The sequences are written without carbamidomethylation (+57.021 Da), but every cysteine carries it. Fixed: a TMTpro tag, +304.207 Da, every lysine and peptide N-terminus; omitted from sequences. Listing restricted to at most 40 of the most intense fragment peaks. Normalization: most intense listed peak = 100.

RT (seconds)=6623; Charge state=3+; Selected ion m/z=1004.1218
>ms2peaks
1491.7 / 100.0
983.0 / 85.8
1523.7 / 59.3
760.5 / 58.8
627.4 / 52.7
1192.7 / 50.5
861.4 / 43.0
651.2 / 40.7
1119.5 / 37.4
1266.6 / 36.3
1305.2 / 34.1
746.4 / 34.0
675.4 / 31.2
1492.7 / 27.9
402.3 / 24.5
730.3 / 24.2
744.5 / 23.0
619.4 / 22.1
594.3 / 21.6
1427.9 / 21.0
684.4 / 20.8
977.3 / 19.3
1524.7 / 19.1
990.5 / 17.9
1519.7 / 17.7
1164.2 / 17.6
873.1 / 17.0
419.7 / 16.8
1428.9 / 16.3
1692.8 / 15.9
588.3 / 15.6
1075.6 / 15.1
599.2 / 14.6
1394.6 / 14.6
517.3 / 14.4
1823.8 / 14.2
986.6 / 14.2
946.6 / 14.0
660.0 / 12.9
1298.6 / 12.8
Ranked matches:
1. ANHGPGMAM(+15.99)NW(+31.99)PQFEEWSADLNR, low, 50%
2. ANHGPGM(+15.99)AMNW(+31.99)PQFEEWSADLNR, very low, 35%
Protein match: Protein kinase C and casein kinase substrate in neurons protein 2 (PACSIN2, Q9UNF0)
Residues: 288-310
Observed mass: 3009.344 Da
Peaks accounted for under the best match: 402.3 is y3 | 419.7 is b6++ | 517.3 is y4 | 588.3 is y5 | 594.3 is b9++ | 627.4 is b3 | 651.2 is b10++ | 675.4 is y6 | 684.4 is b4 | 746.4 is y12++ | 760.5 is b11++ | 861.4 is y7 | 873.1 is b13++ | 946.6 is b14++ | 990.5 is y8 | 1075.6 is b16++ | 1119.5 is y9 | 1164.2 is y19++ | 1192.7 is y20++ | 1266.6 is y10 | 1305.2 is b20++ | 1394.6 is y11 | 1491.7 is y12 | 1492.7 is y12 M+1 | 1519.7 is b11 | 1692.8 is y13-NH3 | 1823.8 is y14

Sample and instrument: The sample was prepared from Homo sapiens. HEK293T lysate mixed with EGTA, CaCl2, MgCl2 or both, heated 42-62 °C, soluble fraction collected; reduced, alkylated, SP3 cleanup, LysC/trypsin digestion, TMTpro labelling, fractionation; Orbitrap Eclipse LC-MS/MS. Sample details: strain: HEK293T; material: cell lysate, soluble fraction after heating; treatment: thermal gradient 42-62 °C (PISA); fraction: 3. Digestion of the proteins employed trypsin. MS/MS on Orbitrap Eclipse, fragmentation by CID. Fragments were measured at unit resolution, so match them within 0.5 m/z.